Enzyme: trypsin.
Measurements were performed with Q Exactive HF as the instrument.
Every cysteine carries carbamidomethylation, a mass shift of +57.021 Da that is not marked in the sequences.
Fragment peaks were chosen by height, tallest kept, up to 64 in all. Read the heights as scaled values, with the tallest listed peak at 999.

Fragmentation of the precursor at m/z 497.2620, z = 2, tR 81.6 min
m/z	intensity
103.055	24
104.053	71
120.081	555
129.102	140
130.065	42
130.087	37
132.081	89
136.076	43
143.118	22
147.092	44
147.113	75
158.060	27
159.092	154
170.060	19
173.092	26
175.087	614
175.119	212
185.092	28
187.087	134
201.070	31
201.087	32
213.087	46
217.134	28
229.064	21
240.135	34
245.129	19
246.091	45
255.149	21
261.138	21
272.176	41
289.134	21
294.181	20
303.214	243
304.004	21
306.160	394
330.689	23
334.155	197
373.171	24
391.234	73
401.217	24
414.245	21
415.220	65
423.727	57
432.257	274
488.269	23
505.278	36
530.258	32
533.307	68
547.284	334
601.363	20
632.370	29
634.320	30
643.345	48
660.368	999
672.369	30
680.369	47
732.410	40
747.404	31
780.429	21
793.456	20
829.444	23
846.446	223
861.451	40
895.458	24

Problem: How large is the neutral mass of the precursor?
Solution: Take the m/z, subtract 1.00728, multiply what remains by 2, and you get 992.509 Da.

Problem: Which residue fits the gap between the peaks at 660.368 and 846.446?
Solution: They sit 186.078 apart, and that matches tryptophan (W) (residue mass 186.079).

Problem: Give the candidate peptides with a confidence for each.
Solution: FWLDEKR, probability 99%

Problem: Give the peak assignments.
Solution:
120.081,imm(F)
159.092,imm(W)
175.119,y1
303.214,y2
306.160,a2
330.689,y5(2+)
334.155,b2
373.171,internal DEK
414.245,y3-18
423.727,y6(2+)
432.257,y3
530.258,y4-17
547.284,y4
643.345,y5-17
660.368,y5
846.446,y6

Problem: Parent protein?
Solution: Isocitrate dehydrogenase [NADP] (HCBAA847_2314, A0AAI8MQD2), residues 480 to 486; it is shared, with other genes numbering 1.